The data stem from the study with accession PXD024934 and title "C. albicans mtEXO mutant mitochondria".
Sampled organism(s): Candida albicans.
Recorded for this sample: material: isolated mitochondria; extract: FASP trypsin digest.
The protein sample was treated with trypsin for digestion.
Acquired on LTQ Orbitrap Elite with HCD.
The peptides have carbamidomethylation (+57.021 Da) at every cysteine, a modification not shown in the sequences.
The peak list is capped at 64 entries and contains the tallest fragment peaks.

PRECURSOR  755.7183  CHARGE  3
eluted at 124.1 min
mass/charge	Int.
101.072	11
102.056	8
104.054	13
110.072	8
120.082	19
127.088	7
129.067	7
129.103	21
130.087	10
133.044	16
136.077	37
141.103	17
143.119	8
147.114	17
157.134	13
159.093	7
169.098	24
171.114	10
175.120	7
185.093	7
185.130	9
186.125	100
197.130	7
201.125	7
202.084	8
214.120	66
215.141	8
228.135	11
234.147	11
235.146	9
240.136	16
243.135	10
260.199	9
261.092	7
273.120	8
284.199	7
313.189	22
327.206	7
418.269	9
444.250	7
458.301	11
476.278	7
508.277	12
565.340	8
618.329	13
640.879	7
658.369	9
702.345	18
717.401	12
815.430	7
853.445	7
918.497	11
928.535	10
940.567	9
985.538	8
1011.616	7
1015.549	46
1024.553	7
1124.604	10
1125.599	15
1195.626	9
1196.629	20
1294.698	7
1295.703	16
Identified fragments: {"1015.549": "y9", "136.077": "immonium Y", "129.103": "y1-18", "147.114": "y1", "133.044": "immonium C(cam)", "104.054": "immonium M", "618.329": "b5", "717.401": "b6", "508.277": "y9^2", "101.072": "immonium Q", "918.497": "y8", "130.087": "y1-17", "235.146": "a2", "260.199": "y2", "102.056": "immonium E", "327.206": "int. NLV", "476.278": "y4"}
ID: VYQNLVMECLPSNLQSEIK
Assignment confidence: 90%
Elemental formula: C98H161N25O32S2
Precursor error: +6.6 ppm
Bond coverage: 7 of 18
Organism: Candida albicans
Likely interfering peptide: NVVATTEDLFALSK, charge 2, m/z 754.41; its peaks: b2 214.120, y2 234.147, b3 313.189, y4 418.269, y5 565.340, y11 1195.626, y12 1294.698